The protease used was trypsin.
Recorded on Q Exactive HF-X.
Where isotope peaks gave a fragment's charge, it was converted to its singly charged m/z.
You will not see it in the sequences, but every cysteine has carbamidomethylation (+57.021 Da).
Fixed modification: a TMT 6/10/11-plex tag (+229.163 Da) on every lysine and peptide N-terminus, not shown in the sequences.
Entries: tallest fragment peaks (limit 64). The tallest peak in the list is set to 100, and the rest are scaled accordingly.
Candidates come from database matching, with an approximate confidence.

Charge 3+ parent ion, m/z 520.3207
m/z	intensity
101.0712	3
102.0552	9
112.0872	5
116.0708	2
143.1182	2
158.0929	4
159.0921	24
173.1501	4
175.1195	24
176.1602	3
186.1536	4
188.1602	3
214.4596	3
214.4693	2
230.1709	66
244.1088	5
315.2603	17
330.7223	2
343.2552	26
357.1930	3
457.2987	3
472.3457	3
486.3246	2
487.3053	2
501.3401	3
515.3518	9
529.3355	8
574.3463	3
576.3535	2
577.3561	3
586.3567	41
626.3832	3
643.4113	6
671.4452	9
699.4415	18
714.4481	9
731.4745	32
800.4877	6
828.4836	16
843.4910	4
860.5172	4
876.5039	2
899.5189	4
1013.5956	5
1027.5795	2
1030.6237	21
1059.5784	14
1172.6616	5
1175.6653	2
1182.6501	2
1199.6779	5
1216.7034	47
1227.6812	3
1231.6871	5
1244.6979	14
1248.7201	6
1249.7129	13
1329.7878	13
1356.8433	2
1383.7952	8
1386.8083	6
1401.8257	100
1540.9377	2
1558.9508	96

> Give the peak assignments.
101.0712 [Q immonium], 102.0552 [E immonium], 112.0872 [R-NH3 immonium], 158.0929 [y_1-NH3], 159.0921 [W immonium], 175.1195 [y_1], 230.1709 [cleaved tag], 244.1088 [internal WG], 315.2603 [a_1], 330.7223 [y_3 2+], 343.2552 [b_1], 357.1930 [internal WGL], 486.3246 [internal QK], 487.3053 [y_6 2+], 501.3401 [a_2], 515.3518 [y_2-NH3], 529.3355 [b_2], 586.3567 [b_3], 643.4113 [y_3-NH3], 671.4452 [a_4], 699.4415 [b_4], 714.4481 [y_4-NH3], 731.4745 [y_4], 800.4877 [a_5], 828.4836 [b_5], 843.4910 [y_5-NH3], 860.5172 [y_5], 899.5189 [b_6], 1013.5956 [y_7-NH3], 1027.5795 [b_7], 1030.6237 [y_7], 1199.6779 [y_8-NH3], 1216.7034 [y_8], 1558.9508 [parent]

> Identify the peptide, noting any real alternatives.
LWGLEAQKR
ID confidence: 0.99